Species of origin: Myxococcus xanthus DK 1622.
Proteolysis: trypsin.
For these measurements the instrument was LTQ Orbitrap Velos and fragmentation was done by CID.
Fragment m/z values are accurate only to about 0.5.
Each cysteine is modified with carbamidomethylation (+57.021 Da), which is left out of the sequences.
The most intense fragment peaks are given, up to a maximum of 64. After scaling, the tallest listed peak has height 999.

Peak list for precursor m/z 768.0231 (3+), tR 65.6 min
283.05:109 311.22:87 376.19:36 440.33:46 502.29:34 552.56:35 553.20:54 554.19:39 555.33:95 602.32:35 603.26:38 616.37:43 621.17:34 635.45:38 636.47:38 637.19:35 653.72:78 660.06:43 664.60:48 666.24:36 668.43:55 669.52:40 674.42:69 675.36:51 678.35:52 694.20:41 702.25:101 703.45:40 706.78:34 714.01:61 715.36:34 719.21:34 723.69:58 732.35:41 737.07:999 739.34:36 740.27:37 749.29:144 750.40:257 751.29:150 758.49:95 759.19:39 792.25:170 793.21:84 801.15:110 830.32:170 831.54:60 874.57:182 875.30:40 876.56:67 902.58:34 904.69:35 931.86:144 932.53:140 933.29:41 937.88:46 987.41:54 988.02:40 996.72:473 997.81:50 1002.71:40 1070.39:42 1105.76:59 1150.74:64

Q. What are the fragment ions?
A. 602.32 y11^2, 660.06 y12^2 +D, 737.07 y14^2 +PG, 801.15 y15^2 +Q, 874.57 y16^2 +F, 931.86 y17^2 +D, 996.72 y18^2 +E, 311.22 b2 +YF, 555.33 b4 +ED, 702.25 b5 +F, 830.32 b6 +Q, 283.05 a2, 792.25 y15-H2O^2 or y15-NH3^2

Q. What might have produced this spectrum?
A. YFEDFQPGDVSEHGPHVVSR (99%)

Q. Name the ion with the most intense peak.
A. That peak, m/z 737.07, is y14^2: the last 14 residues (PGDVSEHGPHVVSR), charge 2+.

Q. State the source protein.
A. MaoC domain protein (MXAN_2040, Q1DAQ4), residues 3 to 22.